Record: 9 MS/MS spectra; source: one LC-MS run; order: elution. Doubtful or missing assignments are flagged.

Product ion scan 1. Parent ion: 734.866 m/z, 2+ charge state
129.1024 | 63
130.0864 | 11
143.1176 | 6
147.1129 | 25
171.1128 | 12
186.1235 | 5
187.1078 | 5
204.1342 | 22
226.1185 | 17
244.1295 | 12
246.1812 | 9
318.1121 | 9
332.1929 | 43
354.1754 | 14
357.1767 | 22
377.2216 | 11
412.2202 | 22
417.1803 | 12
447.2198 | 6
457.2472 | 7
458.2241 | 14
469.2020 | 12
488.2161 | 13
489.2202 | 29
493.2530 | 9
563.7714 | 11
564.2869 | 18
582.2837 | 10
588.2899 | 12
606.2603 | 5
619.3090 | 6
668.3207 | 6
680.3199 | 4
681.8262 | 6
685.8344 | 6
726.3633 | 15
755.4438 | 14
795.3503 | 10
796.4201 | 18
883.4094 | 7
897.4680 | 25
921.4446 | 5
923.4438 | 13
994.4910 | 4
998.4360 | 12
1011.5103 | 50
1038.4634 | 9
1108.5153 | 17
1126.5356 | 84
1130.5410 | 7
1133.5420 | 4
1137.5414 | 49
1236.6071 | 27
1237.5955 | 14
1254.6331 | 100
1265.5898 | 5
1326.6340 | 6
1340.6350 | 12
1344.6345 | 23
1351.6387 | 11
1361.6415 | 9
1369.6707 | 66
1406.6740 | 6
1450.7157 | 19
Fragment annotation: y1 147.1129 | y2 204.1342 | y4 332.1929 | y5 469.2020 | y6 582.2837 | y8 796.4201 | y9 897.4680 | y10 1011.5103 | y11 1126.5356 | y11^2+ 563.7714 | y12 1254.6331 | y13 1369.6707 | b4 458.2241 | b10 1137.5414 | b12 1265.5898 | y1-H2O 129.1024 | y1-NH3 130.0864 | y2-H2O 186.1235 | y10-NH3 994.4910 | y11-H2O 1108.5153 | y12-NH3 1237.5955 | y12-NH3^2+ 619.3090 | y13-H2O 1351.6387 | a2 187.1078 | internal-DK 244.1295
Sequence: VDKDNTTIIDGAGK, carrying a sodium ion in place of a proton (+21.982 Da) at an undetermined site
Confidence: strong, 90%
Other contenders: none close

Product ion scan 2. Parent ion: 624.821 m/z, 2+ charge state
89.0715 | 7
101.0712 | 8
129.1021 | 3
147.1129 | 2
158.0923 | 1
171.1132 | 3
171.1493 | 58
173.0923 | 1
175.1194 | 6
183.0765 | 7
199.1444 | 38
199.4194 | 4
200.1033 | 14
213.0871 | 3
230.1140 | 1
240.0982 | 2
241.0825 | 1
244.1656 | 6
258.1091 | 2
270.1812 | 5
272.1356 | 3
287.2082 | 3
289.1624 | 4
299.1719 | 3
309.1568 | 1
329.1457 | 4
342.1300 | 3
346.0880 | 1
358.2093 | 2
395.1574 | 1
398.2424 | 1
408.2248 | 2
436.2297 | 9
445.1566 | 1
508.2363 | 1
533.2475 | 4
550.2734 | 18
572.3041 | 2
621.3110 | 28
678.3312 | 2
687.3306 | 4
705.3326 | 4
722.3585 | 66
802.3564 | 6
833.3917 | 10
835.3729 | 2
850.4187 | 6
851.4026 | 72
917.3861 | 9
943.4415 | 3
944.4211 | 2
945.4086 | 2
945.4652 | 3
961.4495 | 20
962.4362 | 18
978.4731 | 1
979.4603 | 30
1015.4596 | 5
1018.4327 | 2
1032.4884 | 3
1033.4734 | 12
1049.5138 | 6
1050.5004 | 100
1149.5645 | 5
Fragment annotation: y1 175.1194 | y2 289.1624 | y3 436.2297 | y4 550.2734 | y5 621.3110 | y6 722.3585 | y7 851.4026 | y8 979.4603 | y9 1050.5004 | y10 1149.5645 | b2 199.1444 | b3 270.1812 | b4 398.2424 | y1-NH3 158.0923 | y2-NH3 272.1356 | y4-NH3 533.2475 | y6-NH3 705.3326 | y7-H2O 833.3917 | y8-H2O 961.4495 | y8-NH3 962.4362 | y9-H2O 1032.4884 | y9-NH3 1033.4734 | a2 171.1493 | internal-VA 171.1132 | internal-TA 173.0923 | internal-AQ 200.1033 | internal-QQ(+0.98)-CO 230.1140 | internal-QQ(+0.98) 258.1091 | internal-VAQ 299.1719 | internal-AQQ(+0.98) 329.1457 | imm. Q 101.0712
Sequence: VVAQQ(+0.98)TANFNR
Confidence: very strong, 99%
Other contenders: none close
Chemical formula: C53H85N17O18; Intensity explained: 84%; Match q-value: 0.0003

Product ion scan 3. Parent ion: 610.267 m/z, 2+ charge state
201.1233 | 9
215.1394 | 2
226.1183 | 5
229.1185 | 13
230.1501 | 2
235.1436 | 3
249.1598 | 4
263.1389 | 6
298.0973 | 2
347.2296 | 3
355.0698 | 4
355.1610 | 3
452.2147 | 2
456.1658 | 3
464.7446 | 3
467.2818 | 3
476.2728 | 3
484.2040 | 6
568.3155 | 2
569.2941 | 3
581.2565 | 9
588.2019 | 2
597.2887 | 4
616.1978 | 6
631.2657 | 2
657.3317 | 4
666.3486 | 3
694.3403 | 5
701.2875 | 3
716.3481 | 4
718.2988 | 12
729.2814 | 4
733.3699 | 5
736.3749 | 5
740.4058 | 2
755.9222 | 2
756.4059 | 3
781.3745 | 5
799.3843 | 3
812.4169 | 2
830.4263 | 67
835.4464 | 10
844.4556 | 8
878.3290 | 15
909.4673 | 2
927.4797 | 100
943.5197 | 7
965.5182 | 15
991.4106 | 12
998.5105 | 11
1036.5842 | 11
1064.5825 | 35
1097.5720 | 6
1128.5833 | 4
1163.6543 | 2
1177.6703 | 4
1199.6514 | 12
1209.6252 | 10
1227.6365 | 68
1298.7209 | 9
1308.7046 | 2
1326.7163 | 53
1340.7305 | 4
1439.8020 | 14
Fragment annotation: y2 263.1389 | y5 631.2657 | y6 718.2988 | y7 878.3290 | y8 991.4106 | b2 229.1185 | a2 201.1233
Sequence: VEIC(+57.02)SAC(+57.02)HPF
Confidence: strong, 85%
Other contenders: something else (very weak, 15%)
Chemical formula: C52H78N14O16S2; Intensity explained: 11%; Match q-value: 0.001

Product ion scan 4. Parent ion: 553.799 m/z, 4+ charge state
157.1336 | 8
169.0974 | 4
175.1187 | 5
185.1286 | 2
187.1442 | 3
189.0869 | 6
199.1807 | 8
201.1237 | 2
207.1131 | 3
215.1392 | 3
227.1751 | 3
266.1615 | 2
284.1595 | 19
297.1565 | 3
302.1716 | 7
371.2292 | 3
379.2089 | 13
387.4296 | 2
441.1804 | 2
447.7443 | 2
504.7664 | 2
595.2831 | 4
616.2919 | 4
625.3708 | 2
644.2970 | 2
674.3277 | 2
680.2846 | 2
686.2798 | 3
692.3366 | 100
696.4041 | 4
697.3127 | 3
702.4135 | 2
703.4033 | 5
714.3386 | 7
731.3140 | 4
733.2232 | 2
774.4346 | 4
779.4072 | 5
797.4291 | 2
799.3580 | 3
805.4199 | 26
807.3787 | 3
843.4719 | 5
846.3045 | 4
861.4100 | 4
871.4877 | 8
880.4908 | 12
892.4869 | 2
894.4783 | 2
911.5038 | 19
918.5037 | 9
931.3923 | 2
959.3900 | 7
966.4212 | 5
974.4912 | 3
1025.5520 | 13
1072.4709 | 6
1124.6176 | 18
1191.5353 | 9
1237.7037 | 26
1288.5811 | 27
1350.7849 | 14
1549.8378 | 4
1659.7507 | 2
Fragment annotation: y1 175.1187 | y8 911.5038 | y9 1025.5520 | y10 1124.6176 | y11 1237.7037 | y12 1350.7849 | b6 714.3386 | b7 861.4100 | b8 974.4912 | y7-NH3 797.4291 | y8-NH3 894.4783 | y8-NH3^2+ 447.7443 | y9-NH3^2+ 504.7664 | b6-NH3 697.3127
Sequence: KIDENNFLIVNPGSLERPR as its M+1 isotope
Confidence: strong, 85%
Other contenders: something else (very weak, 15%)
Chemical formula: C97H159N29O30; Intensity explained: 25%; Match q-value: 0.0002

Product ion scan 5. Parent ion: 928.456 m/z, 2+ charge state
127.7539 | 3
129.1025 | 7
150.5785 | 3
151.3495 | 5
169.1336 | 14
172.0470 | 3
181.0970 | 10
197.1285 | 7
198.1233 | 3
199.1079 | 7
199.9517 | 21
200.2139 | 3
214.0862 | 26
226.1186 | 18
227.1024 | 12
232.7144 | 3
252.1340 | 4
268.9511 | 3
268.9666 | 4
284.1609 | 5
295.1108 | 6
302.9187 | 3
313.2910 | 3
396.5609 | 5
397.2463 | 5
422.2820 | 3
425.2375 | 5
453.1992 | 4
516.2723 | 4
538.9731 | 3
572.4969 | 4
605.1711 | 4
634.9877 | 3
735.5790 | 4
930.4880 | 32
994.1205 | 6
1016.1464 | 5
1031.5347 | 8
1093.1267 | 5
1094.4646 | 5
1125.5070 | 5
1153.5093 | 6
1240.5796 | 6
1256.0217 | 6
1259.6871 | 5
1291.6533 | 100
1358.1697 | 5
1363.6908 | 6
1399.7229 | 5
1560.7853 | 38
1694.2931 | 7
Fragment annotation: y8 930.4880 | y9 1031.5347 | y9^2+ 516.2723 | y11 1291.6533 | y14 1560.7853 | b2 295.1108 | internal-PT-H2O 181.0970 | internal-PT 199.1079 | internal-PE 227.1024
Sequence: FM(+15.99)PTAPYTPESEISLR as its M+1 isotope
Confidence: weak, 50%
Other contenders: something else (weak, 50%)

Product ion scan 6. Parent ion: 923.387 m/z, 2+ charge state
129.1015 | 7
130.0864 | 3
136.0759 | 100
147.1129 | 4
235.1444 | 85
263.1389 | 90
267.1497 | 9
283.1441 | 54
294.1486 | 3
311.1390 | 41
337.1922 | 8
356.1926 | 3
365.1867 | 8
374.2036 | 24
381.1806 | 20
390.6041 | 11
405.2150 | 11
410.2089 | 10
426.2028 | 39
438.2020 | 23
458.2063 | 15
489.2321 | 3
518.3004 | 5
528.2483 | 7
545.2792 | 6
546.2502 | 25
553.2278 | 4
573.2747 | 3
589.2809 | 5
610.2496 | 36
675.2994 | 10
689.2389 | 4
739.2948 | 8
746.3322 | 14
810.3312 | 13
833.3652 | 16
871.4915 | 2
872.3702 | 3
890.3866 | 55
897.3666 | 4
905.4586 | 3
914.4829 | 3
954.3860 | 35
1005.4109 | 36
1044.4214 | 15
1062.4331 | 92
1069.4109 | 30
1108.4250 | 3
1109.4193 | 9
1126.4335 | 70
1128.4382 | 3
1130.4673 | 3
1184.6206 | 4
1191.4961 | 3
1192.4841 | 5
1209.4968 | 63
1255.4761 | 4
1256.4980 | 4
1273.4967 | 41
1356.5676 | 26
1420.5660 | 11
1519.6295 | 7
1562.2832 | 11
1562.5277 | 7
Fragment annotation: y1 147.1129 | y2 294.1486 | y3 381.1806 | y4 438.2020 | y5 553.2278 | y6 610.2496 | y7 739.2948 | y8 810.3312 | y9 897.3666 | y10 954.3860 | y11 1069.4109 | y12 1126.4335 | y13 1273.4967 | y14 1420.5660 | b2 263.1389 | b3 426.2028 | b4 573.2747 | y1-H2O 129.1015 | y1-NH3 130.0864 | y4-CH4SO 374.2036 | y5-CH4SO 489.2321 | y6-CH4SO 546.2502 | y7-CH4SO 675.2994 | y8-CH4SO 746.3322 | y9-CH4SO 833.3652 | y10-CH4SO 890.3866 | y11-CH4SO 1005.4109 | y12-CH4SO 1062.4331 | y12-H2O 1108.4250 | y13-CH4SO 1209.4968 | y14-CH4SO 1356.5676 | y15-CH4SO 1519.6295 | a2 235.1444 | a4 545.2792 | internal-YF-CO 283.1441 | internal-YF 311.1390 | internal-VYF 410.2089 | internal-YFF 458.2063 | imm. Y 136.0759
Sequence: YVYFFGN(+0.98)GSAEGDGSM(+15.99)K
Confidence: very strong, 99%
Other contenders: none close
Chemical formula: C82H112N18O29S; Intensity explained: 88%; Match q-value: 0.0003

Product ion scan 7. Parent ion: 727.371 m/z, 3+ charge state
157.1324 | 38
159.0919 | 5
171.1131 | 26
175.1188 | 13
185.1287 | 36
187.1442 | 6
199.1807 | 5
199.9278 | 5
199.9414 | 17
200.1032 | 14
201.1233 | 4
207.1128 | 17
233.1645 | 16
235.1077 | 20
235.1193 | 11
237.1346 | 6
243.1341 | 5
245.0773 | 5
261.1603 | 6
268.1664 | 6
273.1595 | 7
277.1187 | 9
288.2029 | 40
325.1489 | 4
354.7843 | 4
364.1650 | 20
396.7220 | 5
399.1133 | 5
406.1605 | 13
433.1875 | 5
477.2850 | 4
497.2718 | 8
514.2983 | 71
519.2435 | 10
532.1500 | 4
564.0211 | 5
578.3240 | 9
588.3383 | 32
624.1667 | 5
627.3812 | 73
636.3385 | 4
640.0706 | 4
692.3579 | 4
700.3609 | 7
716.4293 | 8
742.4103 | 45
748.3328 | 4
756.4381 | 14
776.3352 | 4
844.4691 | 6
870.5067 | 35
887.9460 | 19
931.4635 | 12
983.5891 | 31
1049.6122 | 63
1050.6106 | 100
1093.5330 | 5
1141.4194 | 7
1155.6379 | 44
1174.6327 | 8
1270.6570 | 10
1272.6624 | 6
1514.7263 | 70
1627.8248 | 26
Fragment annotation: y1 175.1188 | y2 288.2029 | y4 514.2983 | y5 627.3812 | y6 742.4103 | y7 870.5067 | y8 983.5891 | y10 1155.6379 | y10^2+ 578.3240 | y11 1270.6570 | y12^2+ 700.3609 | y13 1514.7263 | y14 1627.8248 | y15^2+ 887.9460 | y16^2+ 931.4635 | b2 171.1131 | y4-NH3 497.2718 | internal-FS-CO 207.1128 | internal-FI-CO 233.1645 | internal-FS 235.1077 | internal-EL 243.1341 | internal-DE 245.0773 | internal-FI 261.1603
Sequence: AVFSFIDEDGDLKDIPELR as its M+1 isotope
Confidence: very strong, 99%
Other contenders: none close
Chemical formula: C98H151N23O33; Intensity explained: 54%; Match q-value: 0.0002

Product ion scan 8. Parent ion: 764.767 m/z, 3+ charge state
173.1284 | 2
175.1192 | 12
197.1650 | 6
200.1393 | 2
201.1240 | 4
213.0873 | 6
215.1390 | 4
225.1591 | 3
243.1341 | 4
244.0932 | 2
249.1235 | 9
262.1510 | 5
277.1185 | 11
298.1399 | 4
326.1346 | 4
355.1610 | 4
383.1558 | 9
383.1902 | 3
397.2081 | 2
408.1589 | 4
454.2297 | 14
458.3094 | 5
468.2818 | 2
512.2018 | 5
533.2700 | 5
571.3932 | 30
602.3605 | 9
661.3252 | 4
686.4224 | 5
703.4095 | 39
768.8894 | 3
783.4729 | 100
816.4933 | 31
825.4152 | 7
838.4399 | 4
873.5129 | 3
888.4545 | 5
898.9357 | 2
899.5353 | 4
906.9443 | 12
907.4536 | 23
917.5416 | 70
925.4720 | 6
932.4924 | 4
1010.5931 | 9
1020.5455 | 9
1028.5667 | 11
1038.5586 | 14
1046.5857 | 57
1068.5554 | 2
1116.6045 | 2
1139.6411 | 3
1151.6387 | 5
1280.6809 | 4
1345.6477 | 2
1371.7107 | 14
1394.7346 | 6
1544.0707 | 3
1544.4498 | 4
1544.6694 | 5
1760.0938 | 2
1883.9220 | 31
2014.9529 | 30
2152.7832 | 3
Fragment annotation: y1 175.1192 | y4 458.3094 | y5 571.3932 | y6 686.4224 | y7 783.4729 | y9 1010.5931 | y10 1139.6411 | b2 215.1390 | b9 838.4399 | b10 925.4720 | b11 1038.5586 | b12 1151.6387 | b13 1280.6809 | b14 1394.7346 | b10-H2O 907.4536 | b10-H2O^2+ 454.2297 | b11-H2O 1020.5455 | internal-PDIG 383.1902
Sequence: ITSGLSHAASLLENIPDIGIIR as its M+2 isotope
Confidence: very strong, 99%
Other contenders: none close
Chemical formula: C101H172N28O32; Intensity explained: 36%; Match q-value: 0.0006

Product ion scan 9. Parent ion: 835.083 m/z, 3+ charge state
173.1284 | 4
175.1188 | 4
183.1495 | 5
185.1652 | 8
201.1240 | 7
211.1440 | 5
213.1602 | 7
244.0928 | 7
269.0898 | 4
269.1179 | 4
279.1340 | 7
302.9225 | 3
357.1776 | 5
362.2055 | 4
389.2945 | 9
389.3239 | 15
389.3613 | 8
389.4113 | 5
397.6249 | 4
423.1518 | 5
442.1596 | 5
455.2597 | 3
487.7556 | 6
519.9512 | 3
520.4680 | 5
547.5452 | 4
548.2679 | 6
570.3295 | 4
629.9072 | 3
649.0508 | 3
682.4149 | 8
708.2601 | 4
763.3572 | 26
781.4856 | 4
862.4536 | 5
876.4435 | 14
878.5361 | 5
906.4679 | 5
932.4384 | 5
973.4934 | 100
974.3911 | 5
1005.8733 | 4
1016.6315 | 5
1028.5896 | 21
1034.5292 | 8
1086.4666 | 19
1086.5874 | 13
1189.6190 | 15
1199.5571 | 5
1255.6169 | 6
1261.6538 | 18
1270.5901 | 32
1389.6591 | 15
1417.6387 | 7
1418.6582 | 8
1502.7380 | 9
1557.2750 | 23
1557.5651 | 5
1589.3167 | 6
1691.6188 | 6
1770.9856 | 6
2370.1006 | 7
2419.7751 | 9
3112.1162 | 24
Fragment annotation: y3 362.2055 | y5 548.2679 | y7 763.3572 | y8 876.4435 | y9 973.4934 | y10 1086.5874 | b4 423.1518 | b11 1086.4666 | b12 1199.5571 | b13 1270.5901
Sequence: SGYDVDLGSGIIAFLPISQADSQK, carrying a sodium ion in place of a proton (+21.982 Da) at an undetermined site
Confidence: weak, 40%
Other contenders: something else (weak, 60%)

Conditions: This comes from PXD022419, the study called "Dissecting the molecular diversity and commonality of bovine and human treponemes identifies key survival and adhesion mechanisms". Sample details: organism: Treponema phagedenis; material: cell pellet. The sample was digested using trypsin. Mass spectrometer: Q Exactive.